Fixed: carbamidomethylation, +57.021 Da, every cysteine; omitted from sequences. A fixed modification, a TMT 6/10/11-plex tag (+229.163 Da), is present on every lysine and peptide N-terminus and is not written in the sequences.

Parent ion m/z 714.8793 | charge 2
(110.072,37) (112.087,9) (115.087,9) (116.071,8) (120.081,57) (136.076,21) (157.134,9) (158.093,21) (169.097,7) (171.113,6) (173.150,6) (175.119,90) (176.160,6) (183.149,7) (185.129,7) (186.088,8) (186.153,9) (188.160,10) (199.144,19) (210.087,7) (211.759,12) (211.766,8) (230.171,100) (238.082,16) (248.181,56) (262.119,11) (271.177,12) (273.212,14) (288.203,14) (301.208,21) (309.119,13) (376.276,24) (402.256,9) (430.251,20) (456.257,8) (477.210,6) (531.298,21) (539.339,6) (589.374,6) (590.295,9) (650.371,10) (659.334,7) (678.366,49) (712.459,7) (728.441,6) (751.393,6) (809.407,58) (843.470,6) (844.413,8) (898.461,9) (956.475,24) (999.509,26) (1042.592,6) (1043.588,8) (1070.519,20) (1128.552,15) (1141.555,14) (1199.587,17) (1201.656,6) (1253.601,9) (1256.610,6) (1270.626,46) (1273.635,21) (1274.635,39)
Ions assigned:
* 112.087 = immonium R-NH3
* 120.081 = immonium F
* 157.134 = AL-CO internal
* 158.093 = y(1)-NH3
* 175.119 = y(1)
* 185.129 = AL internal
* 186.088 = NA internal
* 230.171 = intact tag
* 262.119 = FN internal
* 271.177 = y(2)-NH3
* 273.212 = a(1)
* 288.203 = y(2)
* 301.208 = b(1)
* 402.256 = a(2)
* 430.251 = b(2)
* 456.257 = y(4)-NH3
* 531.298 = b(3)
* 650.371 = a(4)
* 678.366 = b(4)
* 751.393 = y(6)
* 809.407 = b(5)
* 898.461 = y(7)
* 956.475 = b(6)
* 999.509 = y(8)
* 1070.519 = b(7)
* 1128.552 = y(9)
* 1141.555 = b(8)
Interpretation: AETFMFNALR, probability 0.99
Mods: only the fixed ones | Elemental formula: C62[13C]4H102N15[15N]O17S | Calculated mass: 1427.7434 Da | Error: +0.4 ppm | Intensity explained: 57% | Backbone bonds with an ion: 9 of 9 | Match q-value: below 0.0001 | Order taken from the database: none

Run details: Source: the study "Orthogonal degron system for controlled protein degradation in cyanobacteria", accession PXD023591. Derived from Synechococcus elongatus PCC 7942 = FACHB-805. The sample: strain: PCC 7942; method: TMT labelling, nanoLC-MS/MS Q Exactive HF-X, HCD DDA; mixed conditions: uninduced, 2 h induced, 4 h induced degron system (3 replicates each). Proteins were proteolysed with trypsin.